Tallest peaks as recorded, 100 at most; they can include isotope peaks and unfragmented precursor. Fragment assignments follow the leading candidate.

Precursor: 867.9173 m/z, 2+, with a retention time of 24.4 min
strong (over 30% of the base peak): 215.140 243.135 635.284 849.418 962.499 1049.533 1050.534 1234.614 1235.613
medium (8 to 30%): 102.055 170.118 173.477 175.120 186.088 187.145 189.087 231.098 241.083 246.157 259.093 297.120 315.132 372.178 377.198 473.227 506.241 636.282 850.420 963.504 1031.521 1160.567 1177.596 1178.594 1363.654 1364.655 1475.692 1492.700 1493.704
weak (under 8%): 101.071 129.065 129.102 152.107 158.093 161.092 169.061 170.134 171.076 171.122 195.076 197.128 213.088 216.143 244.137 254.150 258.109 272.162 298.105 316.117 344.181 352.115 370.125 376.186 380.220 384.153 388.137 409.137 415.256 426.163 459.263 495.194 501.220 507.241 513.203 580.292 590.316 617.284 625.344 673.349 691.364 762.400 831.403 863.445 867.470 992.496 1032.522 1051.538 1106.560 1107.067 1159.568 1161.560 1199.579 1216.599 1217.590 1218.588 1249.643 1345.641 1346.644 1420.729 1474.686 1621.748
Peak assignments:
ion	m/z
imm(Q)	101.071
imm(E)	102.055
y1-NH3	158.093
y1	175.120
internal GQ	186.088
a2	215.140
a2 iso1	216.143
internal EE-CO	231.098
internal EE-H2O	241.083
b2	243.135
b2 iso1	244.137
y2	246.157
internal EE	259.093
internal EGQ-H2O	297.120
internal EEG-H2O	298.105
internal EGQ	315.132
internal EEG	316.117
a3	344.181
internal EEE-H2O	370.125
b3	372.178
y3	377.198
internal EEE	388.137
internal SLK[hydroxyisobutyryl]	415.256
a4	473.227
b4	501.220
y4	506.241
y4 iso1	507.241
y9-H2O 2+	580.292
y5	635.284
y5 iso1	636.282
y6-H2O	831.403
y6	849.418
y6 iso1	850.420
y7	962.499
y7 iso1	963.504
y8-H2O	1031.521
y8-H2O iso1	1032.522
y8	1049.533
y8 iso1	1050.534
y8 iso2	1051.538
y9-NH3	1160.567
y9-NH3 iso1	1161.560
y9	1177.596
y9 iso1	1178.594
y10-H2O	1216.599
y10-NH3	1217.590
y10-NH3 iso1	1218.588
y10	1234.614
y10 iso1	1235.613
y11-H2O	1345.641
y11-H2O iso1	1346.644
y11	1363.654
y11 iso1	1364.655
y12-H2O	1474.686
y12-H2O iso1	1475.692
y12	1492.700
y12 iso1	1493.704
y13	1621.748
Possible peptides:
* LEEEGQSLK[hydroxyisobutyryl]EEMAR (prob. 0.90)
Modifications: hydroxyisobutyrylation on K9; Chemical formula: C71H119N19O29S; Theoretical neutral mass: 1733.8142 Da; Intensity explained: 82%; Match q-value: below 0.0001; Taxon: Mus musculus; Precursor neutral mass: 1733.820 Da; Order not shown by the fragments: none

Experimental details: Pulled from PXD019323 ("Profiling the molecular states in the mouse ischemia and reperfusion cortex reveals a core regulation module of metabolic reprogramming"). The origin of the sample is Mus musculus. Proteins were digested with trypsin. Precursors were fragmented using HCD; instrument: Q Exactive Plus.